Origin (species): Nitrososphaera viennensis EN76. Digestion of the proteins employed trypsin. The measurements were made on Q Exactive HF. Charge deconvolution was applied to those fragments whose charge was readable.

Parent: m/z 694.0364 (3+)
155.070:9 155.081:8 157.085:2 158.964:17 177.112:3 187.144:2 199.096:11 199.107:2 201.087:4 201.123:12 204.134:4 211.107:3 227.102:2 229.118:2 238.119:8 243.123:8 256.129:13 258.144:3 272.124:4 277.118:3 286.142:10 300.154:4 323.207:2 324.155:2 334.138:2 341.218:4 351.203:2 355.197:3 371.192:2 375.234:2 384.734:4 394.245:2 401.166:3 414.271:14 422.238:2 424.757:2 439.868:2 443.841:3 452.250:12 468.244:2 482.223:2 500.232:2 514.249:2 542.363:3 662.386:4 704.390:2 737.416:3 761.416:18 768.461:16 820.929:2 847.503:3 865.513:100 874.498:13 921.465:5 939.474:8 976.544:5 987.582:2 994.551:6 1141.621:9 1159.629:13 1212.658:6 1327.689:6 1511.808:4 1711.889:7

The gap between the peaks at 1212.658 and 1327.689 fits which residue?
The gap equals 115.031 and corresponds to aspartate (D), which has a residue mass of 115.027.

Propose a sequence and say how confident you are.
GPTLAEALDAFEPPEKPIGK
Probability: 99%

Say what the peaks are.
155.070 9 ?
155.081 8 b2
157.085 2 ?
158.964 17 ?
177.112 3 ?
187.144 2 ?
199.096 11 ?
199.107 2 internal PT
201.087 4 internal AE
201.123 12 internal LD-28
204.134 4 y2
211.107 3 ?
227.102 2 internal EP
229.118 2 internal LD
238.119 8 b3-18
243.123 8 ?
256.129 13 b3
258.144 3 internal EK
272.124 4 internal AEA
277.118 3 internal FE
286.142 10 ?
300.154 4 internal ALD
323.207 2 ?
324.155 2 internal EPP
334.138 2 internal DAF
341.218 4 ?
351.203 2 b4-18
355.197 3 internal PEK
371.192 2 internal ALDA
375.234 2 ?
384.734 4 y7^2+
394.245 2 ?
401.166 3 ?
414.271 14 y4
422.238 2 b5-18
424.757 2 ?
439.868 2 ?
443.841 3 ?
452.250 12 internal PPEK
468.244 2 ?
482.223 2 ?
500.232 2 ?
514.249 2 ?
542.363 3 y5
662.386 4 internal PPEKPI
704.390 2 ?
737.416 3 ?
761.416 18 ?
768.461 16 y7
820.929 2 y15^2+
847.503 3 y8-18
865.513 100 y8
874.498 13 ?
921.465 5 b10-18
939.474 8 b10
976.544 5 y9-18
987.582 2 ?
994.551 6 y9
1141.621 9 y10
1159.629 13 ?
1212.658 6 y11
1327.689 6 y12
1511.808 4 y14
1711.889 7 y16

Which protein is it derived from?
Elongation factor 1-alpha (ef1a, A0A060HQ54), residues 213 to 232.

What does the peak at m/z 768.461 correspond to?
mz=768.461; ion=y7; description=the last 7 residues (PEKPIGK), charge 1+

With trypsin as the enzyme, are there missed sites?
Zero missed sites.